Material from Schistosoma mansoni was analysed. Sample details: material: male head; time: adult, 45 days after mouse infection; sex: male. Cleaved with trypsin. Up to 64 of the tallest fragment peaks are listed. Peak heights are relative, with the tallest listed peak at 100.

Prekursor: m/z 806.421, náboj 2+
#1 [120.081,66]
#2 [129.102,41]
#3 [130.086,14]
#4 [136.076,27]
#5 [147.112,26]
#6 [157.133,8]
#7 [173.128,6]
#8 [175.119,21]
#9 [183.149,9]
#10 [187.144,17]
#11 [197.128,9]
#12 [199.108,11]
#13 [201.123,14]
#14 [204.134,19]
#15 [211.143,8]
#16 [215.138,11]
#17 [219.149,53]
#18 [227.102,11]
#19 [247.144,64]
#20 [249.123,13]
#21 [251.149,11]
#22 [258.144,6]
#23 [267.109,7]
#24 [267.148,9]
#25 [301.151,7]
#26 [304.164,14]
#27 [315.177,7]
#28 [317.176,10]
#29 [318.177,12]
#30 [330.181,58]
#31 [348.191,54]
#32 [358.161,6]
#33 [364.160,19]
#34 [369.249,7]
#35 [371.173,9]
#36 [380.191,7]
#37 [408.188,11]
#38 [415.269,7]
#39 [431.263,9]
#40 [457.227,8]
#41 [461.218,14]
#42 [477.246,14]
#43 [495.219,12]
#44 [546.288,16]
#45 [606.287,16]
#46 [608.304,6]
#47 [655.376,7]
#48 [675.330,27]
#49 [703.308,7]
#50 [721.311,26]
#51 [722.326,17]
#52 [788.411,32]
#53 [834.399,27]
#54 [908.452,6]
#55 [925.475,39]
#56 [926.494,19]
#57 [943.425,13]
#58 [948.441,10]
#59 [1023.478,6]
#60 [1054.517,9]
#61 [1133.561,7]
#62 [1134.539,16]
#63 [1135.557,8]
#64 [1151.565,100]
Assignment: VFTLPEHLEDLNGK (firm)
PTMs: none
Monoisotopic mass: 1610.8304 Da
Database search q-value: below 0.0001
Protein's organism: Schistosoma mansoni
Observed mass: 1610.827 Da
Order not fixed by the main ion series: V1-F2
Labelled peaks:
#1 [120.081,66] "F immonium"
#2 [129.102,41] "y1-H2O"
#3 [130.086,14] "y1-NH3"
#4 [136.076,27] "?"
#5 [147.112,26] "y1"
#6 [157.133,8] "?"
#7 [173.128,6] "?"
#8 [175.119,21] "?"
#9 [183.149,9] "internal LP-CO"
#10 [187.144,17] "internal TL-CO"
#11 [197.128,9] "internal TL-H2O"
#12 [199.108,11] "internal PE-CO"
#13 [201.123,14] "?"
#14 [204.134,19] "y2"
#15 [211.143,8] "internal LP"
#16 [215.138,11] "internal TL"
#17 [219.149,53] "a2"
#18 [227.102,11] "internal PE"
#19 [247.144,64] "b2"
#20 [249.123,13] "internal FT"
#21 [251.149,11] "internal HL"
#22 [258.144,6] "?"
#23 [267.109,7] "internal EH"
#24 [267.148,9] "?"
#25 [301.151,7] "y3-NH3"
#26 [304.164,14] "?"
#27 [315.177,7] "?"
#28 [317.176,10] "?"
#29 [318.177,12] "y3"
#30 [330.181,58] "b3-H2O"
#31 [348.191,54] "b3"
#32 [358.161,6] "internal LED"
#33 [364.160,19] "internal PEH"
#34 [369.249,7] "?"
#35 [371.173,9] "?"
#36 [380.191,7] "internal EHL"
#37 [408.188,11] "?"
#38 [415.269,7] "?"
#39 [431.263,9] "y4"
#40 [457.227,8] "?"
#41 [461.218,14] "?"
#42 [477.246,14] "internal LPEH"
#43 [495.219,12] "internal HLED"
#44 [546.288,16] "y5"
#45 [606.287,16] "internal PEHLE"
#46 [608.304,6] "?"
#47 [655.376,7] "?"
#48 [675.330,27] "y6"
#49 [703.308,7] "?"
#50 [721.311,26] "internal PEHLED"
#51 [722.326,17] "?"
#52 [788.411,32] "y7"
#53 [834.399,27] "?"
#54 [908.452,6] "y8-NH3"
#55 [925.475,39] "y8"
#56 [926.494,19] "?"
#57 [943.425,13] "?"
#58 [948.441,10] "?"
#59 [1023.478,6] "?"
#60 [1054.517,9] "y9"
#61 [1133.561,7] "y10-H2O"
#62 [1134.539,16] "y10-NH3"
#63 [1135.557,8] "?"
#64 [1151.565,100] "y10"